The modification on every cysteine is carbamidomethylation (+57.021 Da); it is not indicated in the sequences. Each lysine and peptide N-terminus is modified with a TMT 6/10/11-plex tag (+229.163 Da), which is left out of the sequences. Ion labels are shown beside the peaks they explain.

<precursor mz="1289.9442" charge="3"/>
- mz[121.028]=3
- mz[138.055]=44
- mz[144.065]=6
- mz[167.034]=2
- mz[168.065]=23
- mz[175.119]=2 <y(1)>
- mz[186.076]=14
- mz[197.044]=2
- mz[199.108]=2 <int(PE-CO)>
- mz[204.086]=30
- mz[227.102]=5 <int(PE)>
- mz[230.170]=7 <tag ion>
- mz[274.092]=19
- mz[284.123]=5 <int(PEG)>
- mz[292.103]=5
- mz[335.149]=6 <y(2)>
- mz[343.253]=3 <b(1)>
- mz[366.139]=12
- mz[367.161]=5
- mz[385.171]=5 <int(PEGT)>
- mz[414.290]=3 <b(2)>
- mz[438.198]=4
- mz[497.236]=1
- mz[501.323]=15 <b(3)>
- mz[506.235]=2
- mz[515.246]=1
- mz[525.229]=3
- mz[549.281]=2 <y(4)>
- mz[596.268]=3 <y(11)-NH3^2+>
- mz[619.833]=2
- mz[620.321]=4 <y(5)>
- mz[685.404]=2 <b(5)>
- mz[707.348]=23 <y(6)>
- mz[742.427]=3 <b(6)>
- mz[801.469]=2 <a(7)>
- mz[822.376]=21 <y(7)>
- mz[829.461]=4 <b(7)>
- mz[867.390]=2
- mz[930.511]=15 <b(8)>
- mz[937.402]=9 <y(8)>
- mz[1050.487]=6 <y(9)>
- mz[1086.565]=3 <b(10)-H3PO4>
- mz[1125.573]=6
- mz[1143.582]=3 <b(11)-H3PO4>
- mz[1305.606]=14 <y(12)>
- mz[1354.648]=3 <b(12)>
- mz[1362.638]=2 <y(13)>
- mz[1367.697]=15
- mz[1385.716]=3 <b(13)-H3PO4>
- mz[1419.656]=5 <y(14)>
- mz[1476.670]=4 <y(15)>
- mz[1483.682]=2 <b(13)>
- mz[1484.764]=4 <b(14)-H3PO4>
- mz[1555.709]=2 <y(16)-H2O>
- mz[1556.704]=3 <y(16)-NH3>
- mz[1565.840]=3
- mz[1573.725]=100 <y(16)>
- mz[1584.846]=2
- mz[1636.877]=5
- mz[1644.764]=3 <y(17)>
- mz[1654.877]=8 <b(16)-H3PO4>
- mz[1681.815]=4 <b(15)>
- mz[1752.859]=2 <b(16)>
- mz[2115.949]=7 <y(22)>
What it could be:
* LASPSGSTSS[Phospho]GLEVVAPEGTSAPGGGPGTLDDSATICR [50%]
* LASPSGSTS[Phospho]SGLEVVAPEGTSAPGGGPGTLDDSATICR [45%]
Protein: Transcription intermediary factor 1-beta (TRIM28, Q13263)
Measured neutral mass: 3866.811 Da

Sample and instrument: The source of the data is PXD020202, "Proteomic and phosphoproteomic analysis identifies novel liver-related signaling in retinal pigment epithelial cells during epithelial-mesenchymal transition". The sample was taken from Homo sapiens. Conditions of this sample: strain: hiPSC-derived retinal pigment epithelium (from IMR-90 fibroblast iPSCs); material: cells. Peptides were generated by digestion with trypsin. Source instrument: Q Exactive. The software merged each recognised isotope cluster into one peak at charge 1.